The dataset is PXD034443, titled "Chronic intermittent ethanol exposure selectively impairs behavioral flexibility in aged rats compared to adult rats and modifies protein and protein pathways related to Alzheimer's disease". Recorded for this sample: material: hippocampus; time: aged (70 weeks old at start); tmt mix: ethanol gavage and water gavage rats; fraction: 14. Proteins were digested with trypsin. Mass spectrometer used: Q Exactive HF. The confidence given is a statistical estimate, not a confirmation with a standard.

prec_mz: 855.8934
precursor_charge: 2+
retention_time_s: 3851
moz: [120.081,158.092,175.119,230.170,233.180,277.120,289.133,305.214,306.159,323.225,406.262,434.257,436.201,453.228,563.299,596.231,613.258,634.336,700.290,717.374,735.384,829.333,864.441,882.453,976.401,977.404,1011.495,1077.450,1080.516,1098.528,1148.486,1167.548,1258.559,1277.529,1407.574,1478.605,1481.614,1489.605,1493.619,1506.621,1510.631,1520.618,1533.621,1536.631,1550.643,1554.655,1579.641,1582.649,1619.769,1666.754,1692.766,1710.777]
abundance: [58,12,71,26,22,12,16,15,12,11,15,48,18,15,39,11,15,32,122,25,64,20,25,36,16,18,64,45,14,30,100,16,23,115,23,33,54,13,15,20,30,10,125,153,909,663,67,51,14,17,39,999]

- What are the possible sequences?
    (+304.21)-EEATFESC(+57.02)FMR (prob. 99%)

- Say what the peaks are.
  175.119 is y1 | 306.159 is y2 | 453.228 is y3 | 613.258 is y4 | 700.290 is y5 | 829.333 is y6 | 976.401 is y7 | 1077.450 is y8 | 1148.486 is y9 | 1277.529 is y10 | 434.257 is b1 | 563.299 is b2 | 634.336 is b3 | 735.384 is b4 | 882.453 is b5 | 1011.495 is b6 | 1098.528 is b7 | 1258.559 is b8 | 158.092 is y1-NH3 | 289.133 is y2-NH3 | 436.201 is y3-NH3 | 596.231 is y4-NH3 | 717.374 is b4-H2O | 864.441 is b5-H2O | 1080.516 is b7-H2O | 406.262 is a1 | 1710.777 is prec | 120.081 is Imm-F | 305.214 is tag ion | 977.404 is y7 iso1

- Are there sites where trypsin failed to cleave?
  No missed cleavages.

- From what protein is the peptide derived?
  Synaptotagmin-12 (Syt12, P97610), residues 183 to 193.

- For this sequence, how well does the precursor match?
  theoretical_mz=855.8930; error=+0.5 ppm.